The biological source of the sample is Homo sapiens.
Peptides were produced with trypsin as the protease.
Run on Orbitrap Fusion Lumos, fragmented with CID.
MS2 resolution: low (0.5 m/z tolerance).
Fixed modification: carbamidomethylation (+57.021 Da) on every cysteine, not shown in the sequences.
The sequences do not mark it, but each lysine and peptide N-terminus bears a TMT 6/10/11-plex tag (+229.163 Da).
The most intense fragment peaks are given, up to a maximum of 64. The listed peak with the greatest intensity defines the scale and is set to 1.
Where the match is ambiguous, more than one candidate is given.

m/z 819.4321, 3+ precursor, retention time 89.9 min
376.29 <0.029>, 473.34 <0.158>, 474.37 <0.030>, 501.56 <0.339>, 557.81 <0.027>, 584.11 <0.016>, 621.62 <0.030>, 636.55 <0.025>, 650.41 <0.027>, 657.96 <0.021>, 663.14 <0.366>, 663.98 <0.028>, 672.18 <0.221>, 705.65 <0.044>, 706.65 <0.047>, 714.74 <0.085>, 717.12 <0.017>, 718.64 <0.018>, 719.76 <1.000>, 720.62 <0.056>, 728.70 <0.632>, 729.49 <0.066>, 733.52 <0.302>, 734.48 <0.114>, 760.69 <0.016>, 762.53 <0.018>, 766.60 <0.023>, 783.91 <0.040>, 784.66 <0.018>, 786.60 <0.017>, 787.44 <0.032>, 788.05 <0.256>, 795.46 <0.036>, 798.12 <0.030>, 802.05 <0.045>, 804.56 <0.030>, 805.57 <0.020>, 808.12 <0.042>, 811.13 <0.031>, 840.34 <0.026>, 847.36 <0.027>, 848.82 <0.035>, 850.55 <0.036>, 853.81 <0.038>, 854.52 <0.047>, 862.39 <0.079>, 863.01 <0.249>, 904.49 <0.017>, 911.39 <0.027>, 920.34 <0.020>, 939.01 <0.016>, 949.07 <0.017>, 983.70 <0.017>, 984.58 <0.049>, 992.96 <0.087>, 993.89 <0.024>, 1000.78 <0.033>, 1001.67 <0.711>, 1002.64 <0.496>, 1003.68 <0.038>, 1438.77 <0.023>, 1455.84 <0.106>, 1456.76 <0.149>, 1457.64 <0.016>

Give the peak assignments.
376.29 y_1, 473.34 y_2, 636.55 y_3, 733.52 y_4, 1001.67 y_7, 501.56 y_7(2+), 850.55 b_6, 621.62 b_10(2+), 672.18 b_11(2+), 1455.84 b_12, 728.70 b_12(2+), 992.96 b_17(2+), 984.58 y_7-NH3, 663.14 b_11-H2O(2+), 719.76 y_18(3+) or b_12-H2O(2+), 474.37 y_2 13C, 734.48 y_4 13C, 1002.64 y_7 13C

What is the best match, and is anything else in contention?
APHAMISSCGTIPGNPYPK (confidence 0.99)